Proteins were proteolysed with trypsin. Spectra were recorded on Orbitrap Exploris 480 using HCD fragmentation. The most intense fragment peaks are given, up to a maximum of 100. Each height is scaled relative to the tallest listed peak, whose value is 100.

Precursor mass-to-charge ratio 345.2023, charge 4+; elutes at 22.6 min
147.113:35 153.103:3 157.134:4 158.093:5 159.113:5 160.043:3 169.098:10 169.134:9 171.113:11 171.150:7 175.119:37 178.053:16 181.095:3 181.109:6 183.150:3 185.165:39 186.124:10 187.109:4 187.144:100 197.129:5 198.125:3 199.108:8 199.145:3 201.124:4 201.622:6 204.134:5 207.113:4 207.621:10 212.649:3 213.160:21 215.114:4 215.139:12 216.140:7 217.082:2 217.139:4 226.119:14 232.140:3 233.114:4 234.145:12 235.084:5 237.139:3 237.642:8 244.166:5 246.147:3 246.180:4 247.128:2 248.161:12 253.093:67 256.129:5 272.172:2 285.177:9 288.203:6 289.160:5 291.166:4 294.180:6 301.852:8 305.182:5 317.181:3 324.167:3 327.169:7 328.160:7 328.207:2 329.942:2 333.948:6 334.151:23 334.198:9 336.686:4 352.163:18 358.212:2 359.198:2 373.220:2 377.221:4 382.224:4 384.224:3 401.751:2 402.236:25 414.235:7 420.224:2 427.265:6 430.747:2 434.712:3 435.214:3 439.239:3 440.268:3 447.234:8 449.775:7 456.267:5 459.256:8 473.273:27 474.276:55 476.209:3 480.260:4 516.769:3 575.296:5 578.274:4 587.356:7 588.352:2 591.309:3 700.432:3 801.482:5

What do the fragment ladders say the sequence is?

The precursor is at m/z 345.2023, its charge is 4+, and its neutral mass is 1376.780 Da.

The y series is read from the C-terminus and starts from water plus a proton (19.018):
y1 147.113: +128.095 = K
y2 234.145: +87.032 = S
y3 305.182: +71.037 = A
y4 402.236: +97.054 = P
y5 587.356: +185.120 = K(+57.02)
y6 700.432: +113.076 = L/I
y7 801.482: +101.050 = T
MH+ minus the last y ion: 576.31 = an unresolved gap

With a proton (1.007) as the starting point, the b ladder from the N-terminus reads:
b2 253.093: +252.086 = a gap that could be D + H
b3 352.163: +99.070 = V
b4 480.260: +128.097 = K

Joining the ladders at b 480.260 and y 801.482: 97.05 = P

These singly charged ions give only part of the sequence: (252.086 Da)VKPTLK[Carbamidomethyl]PASK. L = Leu or Ile.

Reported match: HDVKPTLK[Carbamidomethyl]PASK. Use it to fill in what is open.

HD weighs 252.086, for the gap of 252.086.
The whole peptide comes to 1376.778 Da, against 1376.780 measured.

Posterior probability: 0.90
Assigned peaks:
| m/z | ion |
|---|---|
| 253.093 | b2 |
| 147.113 | y1 |
| 402.236 | y4 |
| 334.151 | b3-H2O |
| 352.163 | b3 |
| 234.145 | y2 |
| 285.177 | y5-H2O^2 |
| 449.775 | y8^2 |
| 587.356 | y5 |
| 201.622 | y4^2 |
| 294.180 | y5^2 |
| 256.129 | PAS internal |
| 289.160 | b5^2 |
| 235.084 | b2-H2O |
| 305.182 | y3 |
| 801.482 | y7 |
| 480.260 | b4 |
| 382.224 | b10^3 |
| 384.224 | y4-H2O |
| 324.167 | a3 |
| 700.432 | y6 |